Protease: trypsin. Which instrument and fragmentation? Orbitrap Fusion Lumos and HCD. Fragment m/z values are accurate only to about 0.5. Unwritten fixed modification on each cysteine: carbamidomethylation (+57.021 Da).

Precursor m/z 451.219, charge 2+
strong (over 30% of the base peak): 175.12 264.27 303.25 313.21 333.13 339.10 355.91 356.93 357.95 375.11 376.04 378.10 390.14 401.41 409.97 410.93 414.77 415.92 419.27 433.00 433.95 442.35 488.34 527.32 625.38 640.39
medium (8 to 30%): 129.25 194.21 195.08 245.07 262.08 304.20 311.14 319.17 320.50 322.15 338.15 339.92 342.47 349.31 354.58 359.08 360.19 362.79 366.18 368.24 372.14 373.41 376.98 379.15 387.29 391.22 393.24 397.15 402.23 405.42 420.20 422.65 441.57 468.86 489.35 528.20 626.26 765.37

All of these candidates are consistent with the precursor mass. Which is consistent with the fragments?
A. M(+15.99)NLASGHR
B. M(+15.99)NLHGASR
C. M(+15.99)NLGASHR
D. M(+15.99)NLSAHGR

B, that is, M(+15.99)NLHGASR. Matched fragment ions of the b and y series: 8 for A, 10 for B, 8 for C and 8 for D.

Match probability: 99%
Peak labels:
- 175.12: y1+
- 245.07: b2-NH3+ or y2-NH3+
- 262.08: b2+ or y2+
- 264.27: y5++
- 333.13: y3+
- 375.11: b3+
- 390.14: y4+
- 391.22: y4+ M+1
- 442.35: p-H2O++
- 527.32: y5+
- 528.20: y5+ M+1
- 640.39: y6+